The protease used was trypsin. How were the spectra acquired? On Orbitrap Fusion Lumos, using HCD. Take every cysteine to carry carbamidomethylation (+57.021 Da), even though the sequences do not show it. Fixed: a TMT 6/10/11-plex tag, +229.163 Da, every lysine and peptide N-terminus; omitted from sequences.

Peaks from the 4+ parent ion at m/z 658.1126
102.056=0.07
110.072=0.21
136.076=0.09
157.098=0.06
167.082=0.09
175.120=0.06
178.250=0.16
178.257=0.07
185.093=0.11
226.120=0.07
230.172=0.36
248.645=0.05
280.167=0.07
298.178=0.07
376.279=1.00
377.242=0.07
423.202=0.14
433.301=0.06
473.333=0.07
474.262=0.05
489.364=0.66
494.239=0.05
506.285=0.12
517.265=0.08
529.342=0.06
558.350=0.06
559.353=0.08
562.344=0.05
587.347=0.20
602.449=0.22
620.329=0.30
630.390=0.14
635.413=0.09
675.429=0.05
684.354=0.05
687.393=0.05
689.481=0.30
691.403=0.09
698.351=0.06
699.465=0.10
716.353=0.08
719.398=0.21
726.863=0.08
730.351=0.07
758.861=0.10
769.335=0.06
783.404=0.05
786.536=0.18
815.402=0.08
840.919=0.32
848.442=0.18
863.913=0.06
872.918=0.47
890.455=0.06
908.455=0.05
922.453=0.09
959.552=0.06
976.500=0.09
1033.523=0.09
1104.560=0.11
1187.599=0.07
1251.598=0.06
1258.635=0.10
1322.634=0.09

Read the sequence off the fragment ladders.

The precursor at m/z 658.1126, charge 4+, has a neutral mass of 2628.421 Da.

The y series goes from the C-terminus, and its starting value is water plus a proton (19.018):
y1 376.279: +357.261 = K(+229.16)
y2 489.364: +113.085 = L/I
y3 602.449: +113.085 = L/I
y4 689.481: +87.032 = S
y5 786.536: +97.055 = P
Delta mass, final y ion to intact peptide (MH+): 1842.89 = a gap (residues unknown)

Reading the b ions from the N-terminus, with a proton (1.007) as the start:
b1 377.242: +376.235 = F with the terminal +229.16
b2 506.285: +129.043 = E
b3 620.329: +114.044 = N
b4 719.398: +99.069 = V
b5 848.442: +129.044 = E
b6 976.500: +128.058 = Q
b7 1033.523: +57.023 = G
b8 1104.560: +71.037 = A
b9 1251.598: +147.038 = M(+15.99)
b10 1322.634: +71.036 = A

Joining the ladders at b 1322.634 and y 786.536: 521.27 = a gap (residues unknown)

From these steps alone: FENVEQGAM(ox)A<521.27>PSLLK. L = Leu or Ile.

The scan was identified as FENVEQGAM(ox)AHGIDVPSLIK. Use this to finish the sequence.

HGIDV weighs 521.260, for the gap of 521.27.
Its calculated mass is 2628.399 Da, and the precursor gives 2628.421.

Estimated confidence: 99%
Fragment ions: [(102.056, "imm(E)"), (110.072, "imm(H)"), (157.098, "internal-PS-CO"), (167.082, "internal-PS-H2O"), (185.093, "internal-PS"), (230.172, "intact tag"), (280.167, "internal-PSL-H2O"), (298.178, "internal-PSL"), (376.279, "y1"), (377.242, "b1"), (423.202, "internal-HGID"), (489.364, "y2"), (506.285, "b2"), (602.449, "y3"), (620.329, "b3"), (689.481, "y4"), (691.403, "a4"), (719.398, "b4"), (730.351, "b11++"), (758.861, "b12++"), (786.536, "y5"), (815.402, "b13++"), (848.442, "b5"), (863.913, "b14-H2O++"), (872.918, "b14++"), (922.453, "b15++"), (976.500, "b6"), (1033.523, "b7"), (1104.560, "b8"), (1187.599, "b9-CH4SO"), (1251.598, "b9"), (1258.635, "b10-CH4SO"), (1322.634, "b10")]